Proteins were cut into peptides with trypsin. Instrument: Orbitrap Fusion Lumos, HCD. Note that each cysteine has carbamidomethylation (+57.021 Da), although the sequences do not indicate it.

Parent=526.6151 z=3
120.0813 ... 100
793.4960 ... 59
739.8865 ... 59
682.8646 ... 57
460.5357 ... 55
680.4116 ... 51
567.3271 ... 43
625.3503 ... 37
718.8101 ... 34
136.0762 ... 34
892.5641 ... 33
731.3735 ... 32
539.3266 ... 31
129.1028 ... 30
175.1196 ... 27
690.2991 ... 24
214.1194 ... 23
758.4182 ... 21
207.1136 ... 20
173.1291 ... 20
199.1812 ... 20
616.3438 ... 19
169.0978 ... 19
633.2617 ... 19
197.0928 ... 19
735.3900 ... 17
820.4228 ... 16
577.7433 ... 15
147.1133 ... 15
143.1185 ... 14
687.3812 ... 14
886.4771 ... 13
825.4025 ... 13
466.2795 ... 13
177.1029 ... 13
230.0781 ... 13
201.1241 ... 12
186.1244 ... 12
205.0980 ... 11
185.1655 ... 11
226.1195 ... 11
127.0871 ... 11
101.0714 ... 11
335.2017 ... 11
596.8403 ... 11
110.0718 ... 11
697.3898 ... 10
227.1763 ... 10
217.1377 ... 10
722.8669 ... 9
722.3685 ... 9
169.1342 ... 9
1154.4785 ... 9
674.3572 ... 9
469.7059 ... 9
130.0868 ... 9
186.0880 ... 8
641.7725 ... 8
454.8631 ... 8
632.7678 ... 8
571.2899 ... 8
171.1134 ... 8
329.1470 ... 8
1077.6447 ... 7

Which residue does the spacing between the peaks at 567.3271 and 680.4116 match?
It works out to 113.0845, which fits leucine or isoleucine (L/I) (residue mass 113.0841).

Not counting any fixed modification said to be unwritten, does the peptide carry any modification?
The answer is no.

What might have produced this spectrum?
VNDGDGQVLLTYKR - 99%

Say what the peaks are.
imm Q 101.0714
imm Y 136.0762
y1+ 175.1196
int(GQ) 186.0880
a2+ 186.1244
b2-NH3+ 197.0928
int(LL-CO) 199.1812
b2+ 214.1194
int(LL) 227.1763
int(ND) 230.0781
b3+ 329.1470
y3+ 466.2795
y9++ 539.3266
y4+ 567.3271
y10++ 596.8403
y11-H2O++ 616.3438
y11++ 625.3503
y12-NH3++ 674.3572
y5+ 680.4116
y12++ 682.8646
y13-NH3++ 731.3735
y13++ 739.8865
y6+ 793.4960
y7+ 892.5641
y9+ 1077.6447